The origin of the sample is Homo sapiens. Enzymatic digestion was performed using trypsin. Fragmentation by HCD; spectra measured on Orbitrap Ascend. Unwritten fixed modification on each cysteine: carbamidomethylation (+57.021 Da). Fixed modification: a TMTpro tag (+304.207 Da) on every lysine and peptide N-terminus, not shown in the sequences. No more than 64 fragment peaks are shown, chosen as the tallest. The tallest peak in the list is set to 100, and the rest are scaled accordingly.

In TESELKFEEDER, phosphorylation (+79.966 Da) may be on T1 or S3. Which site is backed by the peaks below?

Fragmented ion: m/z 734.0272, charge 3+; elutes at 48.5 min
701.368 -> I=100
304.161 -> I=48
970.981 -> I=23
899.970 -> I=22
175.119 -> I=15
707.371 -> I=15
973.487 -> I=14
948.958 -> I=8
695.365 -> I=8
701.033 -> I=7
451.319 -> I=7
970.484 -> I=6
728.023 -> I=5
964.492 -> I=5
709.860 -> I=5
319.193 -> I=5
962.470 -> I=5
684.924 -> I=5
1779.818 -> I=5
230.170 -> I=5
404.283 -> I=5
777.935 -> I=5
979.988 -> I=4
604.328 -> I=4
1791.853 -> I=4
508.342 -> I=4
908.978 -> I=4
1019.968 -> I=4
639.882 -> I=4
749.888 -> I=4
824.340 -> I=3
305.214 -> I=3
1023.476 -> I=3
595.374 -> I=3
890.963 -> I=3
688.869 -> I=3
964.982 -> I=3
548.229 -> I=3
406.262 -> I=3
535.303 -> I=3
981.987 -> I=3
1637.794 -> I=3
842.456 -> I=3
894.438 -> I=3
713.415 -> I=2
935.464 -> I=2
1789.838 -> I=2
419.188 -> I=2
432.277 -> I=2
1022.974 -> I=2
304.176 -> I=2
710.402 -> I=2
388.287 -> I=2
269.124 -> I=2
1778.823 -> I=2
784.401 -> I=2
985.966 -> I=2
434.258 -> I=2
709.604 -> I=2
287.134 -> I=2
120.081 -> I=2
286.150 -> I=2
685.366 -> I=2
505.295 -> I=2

Site: S3. Peptide: TES[+79.9663]ELKFEEDER. b1 at 406.262 and b2 at 535.303 will fit S3 but will not fit T1.

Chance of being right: 0.99
Assigned peaks: {"175.119": "y1", "304.161": "y2", "419.188": "y3", "548.229": "y4", "824.340": "y6", "685.366": "y8^2+", "749.888": "y9^2+", "406.262": "b1", "535.303": "b2", "688.869": "b6^2+", "948.958": "b10^2+", "286.150": "y2-H2O", "287.134": "y2-NH3", "784.401": "y10-H3PO4^2+", "604.328": "b3-H3PO4", "639.882": "b6-H3PO4^2+", "713.415": "b7-H3PO4^2+", "777.935": "b8-H3PO4^2+", "842.456": "b9-H3PO4^2+", "899.970": "b10-H3PO4^2+", "964.492": "b11-H3PO4^2+", "701.368": "precursor-H3PO4^3+", "728.023": "precursor-H2O^3+", "120.081": "immonium F", "305.214": "whole tag"}